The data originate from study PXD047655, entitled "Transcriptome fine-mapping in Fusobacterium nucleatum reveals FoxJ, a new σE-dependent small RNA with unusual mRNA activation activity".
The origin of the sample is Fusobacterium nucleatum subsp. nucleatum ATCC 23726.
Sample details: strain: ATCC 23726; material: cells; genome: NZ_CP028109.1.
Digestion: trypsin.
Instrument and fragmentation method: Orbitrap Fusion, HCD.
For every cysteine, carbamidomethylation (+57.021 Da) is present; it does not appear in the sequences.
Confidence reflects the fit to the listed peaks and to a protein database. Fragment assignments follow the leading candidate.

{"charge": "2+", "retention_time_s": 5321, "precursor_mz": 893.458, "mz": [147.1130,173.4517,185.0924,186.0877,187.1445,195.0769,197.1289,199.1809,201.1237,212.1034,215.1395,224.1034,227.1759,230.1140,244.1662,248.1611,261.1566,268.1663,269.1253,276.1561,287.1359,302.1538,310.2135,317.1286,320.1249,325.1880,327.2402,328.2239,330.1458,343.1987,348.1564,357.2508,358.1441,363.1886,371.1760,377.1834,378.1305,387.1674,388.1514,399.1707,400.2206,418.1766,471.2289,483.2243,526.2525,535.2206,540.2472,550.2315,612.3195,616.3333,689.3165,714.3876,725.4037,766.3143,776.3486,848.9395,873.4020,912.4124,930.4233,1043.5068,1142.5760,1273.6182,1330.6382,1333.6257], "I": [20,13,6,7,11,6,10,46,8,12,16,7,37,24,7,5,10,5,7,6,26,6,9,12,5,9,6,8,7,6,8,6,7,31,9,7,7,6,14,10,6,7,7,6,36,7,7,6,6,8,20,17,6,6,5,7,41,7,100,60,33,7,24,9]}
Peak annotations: y(1) +K = 147.1130 | y(2) +E = 276.1561 | y(3) +S = 363.1886 | y(4) +Y = 526.2525 | y(5) +Y = 689.3165 | y(6) +S = 776.3486 | y(7) +P = 873.4020 | y(8) +G = 930.4233 | y(9) +L = 1043.5068 | y(10) +V = 1142.5760 | y(11) +M = 1273.6182 | y(12) +G = 1330.6382 | b(2) +LL = 227.1759 | b(3) +T = 328.2239 | y(8)-H2O = 912.4124 | b(3)-H2O = 310.2135 | b(7)-H2O = 725.4037 | a(2) = 199.1809 | internal-PS = 185.0924 | internal-QG = 186.0877 | internal-LT-CO = 187.1445 | internal-LT-H2O = 197.1289 | internal-TQ-H2O = 212.1034 | internal-LT = 215.1395 | internal-TQ = 230.1140 | internal-LGP = 268.1663 | internal-TQG-H2O = 269.1253 | internal-TQG = 287.1359 | internal-QGM = 317.1286 | internal-LTQ-H2O = 325.1880 | internal-PSY-H2O = 330.1458 | internal-LTQ = 343.1987 | internal-PSY = 348.1564 | internal-LTQG = 400.2206 | internal-TQGM = 418.1766
Possible identities: {"LLTQGMVLGPSYYSEK": "firm, 99%"}
Calculated monoisotopic mass: 1784.9019 Da; Cleavages seen: 14 of 15; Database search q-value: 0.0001; Residues the ladder does not order: none